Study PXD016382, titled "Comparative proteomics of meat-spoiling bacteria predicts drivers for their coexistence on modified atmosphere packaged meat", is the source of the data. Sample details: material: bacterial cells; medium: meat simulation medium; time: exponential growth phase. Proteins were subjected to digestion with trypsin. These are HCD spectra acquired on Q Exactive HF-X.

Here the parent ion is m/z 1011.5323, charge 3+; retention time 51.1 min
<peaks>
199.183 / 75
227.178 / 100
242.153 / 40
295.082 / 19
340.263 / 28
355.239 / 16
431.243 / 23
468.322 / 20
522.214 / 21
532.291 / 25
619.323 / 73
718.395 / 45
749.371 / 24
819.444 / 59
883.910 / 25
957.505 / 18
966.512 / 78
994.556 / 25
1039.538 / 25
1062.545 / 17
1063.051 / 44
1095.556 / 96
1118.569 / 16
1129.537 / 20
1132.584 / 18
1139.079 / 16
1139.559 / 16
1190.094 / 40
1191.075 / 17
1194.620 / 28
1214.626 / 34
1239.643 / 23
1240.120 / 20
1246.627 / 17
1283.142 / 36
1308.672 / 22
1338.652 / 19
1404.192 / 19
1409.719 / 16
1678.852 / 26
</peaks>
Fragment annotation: 431.243 y4, 532.291 y5, 619.323 y6, 718.395 y7, 819.444 y8, 966.512 y9, 1095.556 y10, 1194.620 y11, 1308.672 y12, 1409.719 y13, 1678.852 y16, 1039.538 y20++, 1132.584 y22++, 1190.094 y23++, 1283.142 y25++, 227.178 b2, 340.263 b3, 468.322 b4, 1338.652 y26-NH3++, 199.183 a2, 242.153 int LQ, 355.239 int ILQ
Potential peptides: {"IILQSVDAN[Deamidated]GKVDPTATNVEFTVSTGAQR": "95%"}
Mods: deamidation on N9
Share of listed intensity explained: 70%
Bonds covered: 17 of 28
Measured neutral mass: 3031.575 Da
Order not fixed by the main ion series: S5-V6, A8-N9, G10-D13, P14-A16, G26-R29